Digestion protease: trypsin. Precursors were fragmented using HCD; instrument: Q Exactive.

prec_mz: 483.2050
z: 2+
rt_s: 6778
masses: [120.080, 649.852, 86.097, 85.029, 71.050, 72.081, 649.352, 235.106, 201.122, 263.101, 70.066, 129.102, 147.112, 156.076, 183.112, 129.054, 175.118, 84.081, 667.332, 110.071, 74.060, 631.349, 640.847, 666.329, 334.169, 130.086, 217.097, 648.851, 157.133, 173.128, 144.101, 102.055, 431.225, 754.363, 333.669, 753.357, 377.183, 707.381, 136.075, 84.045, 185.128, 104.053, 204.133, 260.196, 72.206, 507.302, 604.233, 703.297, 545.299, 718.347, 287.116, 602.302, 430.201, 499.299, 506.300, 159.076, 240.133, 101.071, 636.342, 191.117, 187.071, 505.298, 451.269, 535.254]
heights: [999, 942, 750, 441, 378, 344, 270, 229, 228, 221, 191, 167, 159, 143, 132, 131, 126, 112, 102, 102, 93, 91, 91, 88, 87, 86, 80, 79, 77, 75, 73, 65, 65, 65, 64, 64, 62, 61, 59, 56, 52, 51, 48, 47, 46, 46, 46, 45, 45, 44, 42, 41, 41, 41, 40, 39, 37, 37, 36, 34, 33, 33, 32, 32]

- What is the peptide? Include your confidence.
  FDVDTTMH (near certain, 98%)

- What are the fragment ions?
  72.081: imm V, 74.060: imm T, 104.053: imm M, 110.071: imm H, 120.080: imm F, 156.076: y1, 235.106: a2, 263.101: b2, 287.116: y2, 604.233: y5, 703.297: y6

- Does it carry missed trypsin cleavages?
  Missed sites: 0.

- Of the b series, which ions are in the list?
  b2.